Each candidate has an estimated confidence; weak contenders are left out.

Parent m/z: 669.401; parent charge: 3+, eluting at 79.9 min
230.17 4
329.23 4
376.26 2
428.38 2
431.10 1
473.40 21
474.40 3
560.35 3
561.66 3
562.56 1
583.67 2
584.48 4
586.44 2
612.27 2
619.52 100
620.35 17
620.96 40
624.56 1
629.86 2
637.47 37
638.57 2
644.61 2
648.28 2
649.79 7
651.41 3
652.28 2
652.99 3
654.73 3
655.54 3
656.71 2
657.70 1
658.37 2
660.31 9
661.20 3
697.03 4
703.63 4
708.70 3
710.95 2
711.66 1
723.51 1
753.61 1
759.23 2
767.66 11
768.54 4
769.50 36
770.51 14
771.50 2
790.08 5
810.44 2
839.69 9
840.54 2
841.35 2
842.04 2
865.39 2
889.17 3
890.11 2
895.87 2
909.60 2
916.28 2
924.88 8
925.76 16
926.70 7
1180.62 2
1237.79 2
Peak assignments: 329.23 = b1; 428.38 = b2; 473.40 = y2; 474.40 = y2 isotope; 619.52 = b7^2+; 620.96 = y7^2+; 660.31 = b4-18; 661.20 = b4-18 isotope; 703.63 = b9^2+; 708.70 = y9^2+; 767.66 = b10^2+; 769.50 = y5; 770.51 = y5 isotope; 790.08 = y10^2+; 839.69 = y11^2+
Candidate peptides:
1. (tmt)-VVYSSK(tmt)DPAQPK(tmt) [very high]
PTMs: a TMT 6/10/11-plex tag on the N-terminus, a TMT 6/10/11-plex tag on K6 and a TMT 6/10/11-plex tag on K12
Calculated monoisotopic mass: 2005.1817 Da
Matched intensity: 58%
Bond coverage: 7 of 11
Protein match: Multidrug resistance-associated protein 1 (ABCC1, P33527)
Position in protein: 275-286
Order taken from the database: K6-D7, P8-A9, P11-K12

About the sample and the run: The material is from Homo sapiens. On-bead tryptic digestion of proximity-labeled proteins, TMT 11-plex labeling, high-pH reversed-phase fractionation into eight fractions; nanoLC C18 50 cm, Orbitrap Fusion with multinotch SPS-MS3 quantitation. Proteins were digested with trypsin. Instrument: Orbitrap Fusion, CID. Fragment tolerance: 0.5 m/z.